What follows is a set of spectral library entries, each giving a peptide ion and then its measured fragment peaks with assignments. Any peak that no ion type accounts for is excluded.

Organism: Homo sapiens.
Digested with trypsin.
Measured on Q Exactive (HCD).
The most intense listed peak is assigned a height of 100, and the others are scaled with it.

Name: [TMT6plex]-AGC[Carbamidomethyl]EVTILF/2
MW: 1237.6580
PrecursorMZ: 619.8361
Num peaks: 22
120.081 21 Imm-F
166.086 9 y1
183.113 8 internal VT-H2O
187.144 7 internal TI-CO
201.124 5 internal VT
215.139 2 internal TI
230.170 16 cleaved tag
273.213 2 a1
279.170 12 y2
301.207 8 b1
358.229 10 b2
490.264 7 a3
518.259 37 b3
647.302 100 b4
718.374 13 a5
746.369 49 b5
819.423 13 a6
829.408 83 b6-H2O
847.418 67 b6
932.505 6 a7
942.496 7 b7-H2O
960.500 12 b7
Chance of being right: 0.99

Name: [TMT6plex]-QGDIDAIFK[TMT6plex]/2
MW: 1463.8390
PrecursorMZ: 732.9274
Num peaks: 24
120.081 16 Imm-F
201.123 3 internal DI-CO
229.118 3 internal DI
230.170 100 cleaved tag
330.234 14 a1
358.229 19 b1
376.276 57 y1
415.250 6 b2
523.344 30 y2
530.277 60 b3
636.427 9 y3
643.354 4 b4
707.467 27 y4
724.414 6 parent-NH3++
758.387 49 b5
801.431 6 a6
822.494 9 y5
829.426 34 b6
914.514 3 a7
935.580 14 y6
942.507 16 b7
1050.607 3 y7
1089.582 7 b8
1107.613 10 y8
Chance of being right: 0.99